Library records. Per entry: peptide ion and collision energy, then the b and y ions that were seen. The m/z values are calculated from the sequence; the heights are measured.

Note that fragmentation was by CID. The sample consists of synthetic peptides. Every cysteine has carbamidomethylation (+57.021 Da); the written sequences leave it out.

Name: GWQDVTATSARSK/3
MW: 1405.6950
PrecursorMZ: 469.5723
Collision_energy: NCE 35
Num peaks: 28
147.113 1 y(1)
231.145 1 y(4)++
234.145 1 y(2)
244.108 15 b(2)
274.661 1 y(5)++
325.185 1 y(6)++
360.704 1 y(7)++
372.167 2 b(3)
390.246 1 y(3)
411.227 2 y(8)++
460.762 3 y(9)++
461.283 3 y(4)
487.194 1 b(4)
518.275 13 y(10)++
548.315 1 y(5)
582.304 100 y(11)++
586.262 3 b(5)
587.286 1 b(11)++
630.802 2 b(12)++
649.363 1 y(6)
675.344 1 y(12)++
687.310 1 b(6)
720.400 1 y(7)
758.347 1 b(7)
821.448 1 y(8)
859.394 1 b(8)
920.516 1 y(9)
1017.464 1 b(10)

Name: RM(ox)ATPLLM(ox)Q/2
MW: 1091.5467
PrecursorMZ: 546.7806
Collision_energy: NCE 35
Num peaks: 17
287.144 1 b(5)++
294.112 63 y(2)
304.144 1 b(2)
343.686 1 b(6)++
375.181 4 b(3)
400.228 8 b(7)++
407.196 35 y(3)
473.746 83 b(8)++
476.229 72 b(4)
520.280 1 y(4)
573.281 1 b(5)
617.333 69 y(5)
686.365 43 b(6)
718.380 4 y(6)
789.417 1 y(7)
799.449 100 b(7)
946.485 72 b(8)

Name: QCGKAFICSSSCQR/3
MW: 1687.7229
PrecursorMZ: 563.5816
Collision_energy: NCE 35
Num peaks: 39
175.119 5 y(1)
232.108 1 y(3)++
237.610 1 b(4)++
273.129 1 b(5)++
275.624 4 y(4)++
289.096 5 b(2)
303.178 8 y(2)
319.140 4 y(5)++
346.118 2 b(3)
362.656 6 y(6)++
403.205 13 b(7)++
442.671 53 y(7)++
463.208 35 y(3)
483.220 8 b(8)++
499.213 28 y(8)++
526.736 12 b(9)++
545.250 19 b(5)
550.240 58 y(4)
570.252 1 b(10)++
572.747 1 y(9)++
608.266 4 y(10)++
613.768 3 b(11)++
637.272 55 y(5)
672.313 3 y(11)++
692.318 5 b(6)
693.784 4 b(12)++
700.824 58 y(12)++
724.304 100 y(6)
757.813 4 b(13)++
780.839 9 y(13)++
805.403 5 b(7)
884.335 44 y(7)
965.433 1 b(8)
997.419 3 y(8)
1052.465 1 b(9)
1139.497 1 b(10)
1144.487 1 y(9)
1215.525 1 y(10)
1226.529 1 b(11)

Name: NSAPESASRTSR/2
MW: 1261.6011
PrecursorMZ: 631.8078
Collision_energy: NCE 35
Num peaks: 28
175.119 1 y(1)
202.082 14 b(2)
262.151 13 y(2)
273.119 14 b(3)
339.188 6 y(6)++
363.199 27 y(3)
370.172 2 b(4)
382.704 66 y(7)++
447.225 5 y(8)++
495.752 100 y(9)++
499.215 7 b(5)
501.236 47 b(10)++
519.300 5 y(4)
531.270 49 y(10)++
574.786 32 y(11)++
586.247 13 b(6)
606.332 14 y(5)
657.284 3 b(7)
677.369 52 y(6)
744.316 4 b(8)
764.401 24 y(7)
893.444 4 y(8)
900.417 12 b(9)
990.496 24 y(9)
1001.465 28 b(10)
1061.533 4 y(10)
1088.497 21 b(11)
1148.565 1 y(11)

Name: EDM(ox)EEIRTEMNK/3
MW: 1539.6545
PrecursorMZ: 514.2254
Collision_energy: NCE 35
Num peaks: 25
147.113 1 y(1)
245.077 2 b(2)
261.123 6 y(4)++
261.156 6 y(2)
311.647 2 y(5)++
389.697 75 y(6)++
392.112 22 b(3)
392.196 22 y(3)
446.239 100 y(7)++
460.195 4 b(7)++
510.719 3 b(8)++
510.761 3 y(8)++
521.155 4 b(4)
521.239 4 y(4)
575.240 50 b(9)++
575.282 50 y(9)++
622.286 15 y(5)
640.760 6 b(10)++
648.800 18 y(10)++
650.197 14 b(5)
697.782 19 b(11)++
706.313 3 y(11)++
763.281 1 b(6)
778.388 1 y(6)
891.472 1 y(7)

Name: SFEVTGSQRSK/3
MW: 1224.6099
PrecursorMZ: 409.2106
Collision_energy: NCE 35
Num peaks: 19
147.113 1 y(1)
234.145 1 y(2)
235.108 17 b(2)
259.656 1 y(4)++
331.683 2 y(6)++
364.150 4 b(3)
382.206 6 y(7)++
431.741 19 y(8)++
463.219 1 b(4)
496.262 100 y(9)++
496.743 52 b(9)++
518.305 1 y(4)
564.266 1 b(5)
569.796 5 y(10)++
605.337 1 y(5)
621.288 1 b(6)
662.358 1 y(6)
708.320 1 b(7)
763.406 1 y(7)

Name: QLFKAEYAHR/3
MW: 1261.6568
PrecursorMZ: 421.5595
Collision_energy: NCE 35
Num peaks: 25
156.593 2 y(2)++
175.119 12 y(1)
192.111 9 y(3)++
242.150 9 b(2)
259.160 2 b(4)++
273.643 35 y(4)++
312.178 24 y(2)
338.164 5 y(5)++
359.200 12 b(6)++
373.683 33 y(6)++
383.215 29 y(3)
389.218 4 b(3)
437.730 16 y(7)++
440.732 1 b(7)++
476.250 4 b(8)++
511.264 100 y(8)++
517.313 3 b(4)
544.780 8 b(9)++
546.278 52 y(4)
567.806 14 y(9)++
588.350 1 b(5)
675.321 1 y(5)
717.393 2 b(6)
746.358 2 y(6)
880.456 2 b(7)

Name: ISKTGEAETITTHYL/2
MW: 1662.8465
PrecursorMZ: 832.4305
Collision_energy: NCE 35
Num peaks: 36
295.165 4 y(2)
329.218 6 b(3)
344.187 1 b(7)++
430.266 14 b(4)
432.224 16 y(3)
459.232 1 b(9)++
487.287 5 b(5)
489.251 1 y(8)++
524.769 1 y(9)++
533.272 9 y(4)
566.298 1 b(11)++
589.290 2 y(10)++
616.330 20 b(6)
634.320 41 y(5)
668.325 2 y(12)++
685.352 41 b(13)++
687.367 12 b(7)
732.372 59 y(13)++
747.404 14 y(6)
766.883 100 b(14)++
775.888 45 y(14)++
816.410 19 b(8)
848.451 26 y(7)
917.457 13 b(9)
977.494 22 y(8)
1030.542 38 b(10)
1048.531 34 y(9)
1131.589 13 b(11)
1177.573 9 y(10)
1232.637 14 b(12)
1234.595 43 y(11)
1335.643 49 y(12)
1369.696 10 b(13)
1463.738 3 y(13)
1532.759 1 b(14)
1550.770 1 y(14)

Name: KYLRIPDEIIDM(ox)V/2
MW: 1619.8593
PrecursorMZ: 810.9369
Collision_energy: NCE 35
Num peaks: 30
265.122 9 y(2)
292.166 1 b(2)
380.149 15 y(3)
386.247 2 b(6)++
405.250 2 b(3)
443.761 1 b(7)++
493.233 10 y(4)
508.282 2 b(8)++
561.351 14 b(4)
564.824 16 b(9)++
606.317 8 y(5)
621.366 15 b(10)++
665.358 4 y(11)++
674.435 39 b(5)
678.880 100 b(11)++
735.359 14 y(6)
746.889 9 y(12)++
752.397 79 b(12)++
850.386 3 y(7)
886.515 32 b(7)
947.439 27 y(8)
1015.557 17 b(8)
1060.523 9 y(9)
1128.641 37 b(9)
1216.624 4 y(10)
1241.725 41 b(10)
1329.708 6 y(11)
1356.752 33 b(11)
1492.772 7 y(12)
1503.788 1 b(12)

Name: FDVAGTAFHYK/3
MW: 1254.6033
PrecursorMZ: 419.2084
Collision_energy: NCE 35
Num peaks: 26
147.113 1 y(1)
224.121 1 y(3)++
263.103 41 b(2)
297.655 2 y(4)++
310.176 3 y(2)
333.174 2 y(5)++
362.171 13 b(3)
383.698 3 y(6)++
412.208 34 y(7)++
433.208 2 b(4)
447.235 2 y(3)
447.727 55 y(8)++
473.725 1 b(9)++
490.230 8 b(5)
497.261 100 y(9)++
554.775 60 y(10)++
555.256 60 b(10)++
591.277 1 b(6)
594.303 5 y(4)
662.314 1 b(7)
665.341 4 y(5)
766.388 1 y(6)
809.383 1 b(8)
823.410 5 y(7)
894.447 1 y(8)
946.442 1 b(9)

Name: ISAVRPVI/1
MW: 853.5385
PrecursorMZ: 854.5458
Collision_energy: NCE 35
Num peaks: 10
272.160 2 b(3)
328.223 5 y(3)
371.229 6 b(4)
484.324 3 y(4)
527.330 95 b(5)
583.393 2 y(5)
624.383 2 b(6)
654.430 3 y(6)
723.451 25 b(7)
741.462 100 y(7)

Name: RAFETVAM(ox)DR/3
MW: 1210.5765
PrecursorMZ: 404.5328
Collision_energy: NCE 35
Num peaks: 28
175.119 2 y(1)
188.111 1 b(3)++
219.094 3 y(3)++
228.146 1 b(2)
252.632 2 b(4)++
254.613 26 y(4)++
290.146 6 y(2)
303.156 7 b(5)++
304.147 18 y(5)++
352.690 40 b(6)++
354.671 8 y(6)++
375.214 4 b(3)
388.208 23 b(7)++
419.192 1 y(7)++
437.181 21 y(3)
461.726 6 b(8)++
492.726 3 y(8)++
504.257 9 b(4)
508.218 100 y(4)
519.240 3 b(9)++
528.245 1 y(9)++
605.304 27 b(5)
607.287 8 y(5)
704.373 11 b(6)
708.334 1 y(6)
775.410 1 b(7)
837.377 1 y(7)
922.445 1 b(8)

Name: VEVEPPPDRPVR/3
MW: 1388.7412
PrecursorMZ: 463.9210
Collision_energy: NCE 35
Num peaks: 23
175.119 1 y(1)
229.118 18 b(2)
264.174 1 y(4)++
274.187 1 y(2)
328.187 4 b(3)
370.214 1 y(6)++
371.240 1 y(3)
418.741 3 y(7)++
457.229 4 b(4)
467.267 4 y(8)++
527.341 1 y(4)
531.788 19 y(9)++
554.282 1 b(5)
558.788 1 b(10)++
581.322 100 y(10)++
608.322 1 b(11)++
642.368 1 y(5)
645.844 6 y(11)++
651.335 1 b(6)
739.421 1 y(6)
748.388 1 b(7)
836.474 1 y(7)
863.415 1 b(8)

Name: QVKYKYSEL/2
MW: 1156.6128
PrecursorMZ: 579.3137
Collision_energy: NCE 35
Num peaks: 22
228.134 11 b(2)
260.150 1 b(4)++
261.145 8 y(2)
320.171 4 y(5)++
348.177 8 y(3)
356.229 10 b(3)
401.703 1 y(6)++
405.729 13 b(6)++
449.245 9 b(7)++
465.750 43 y(7)++
511.240 21 y(4)
513.766 100 b(8)++
515.284 15 y(8)++
519.293 15 b(4)
639.335 25 y(5)
647.388 8 b(5)
802.398 68 y(6)
810.451 4 b(6)
897.483 7 b(7)
930.493 66 y(7)
1026.526 4 b(8)
1029.562 1 y(8)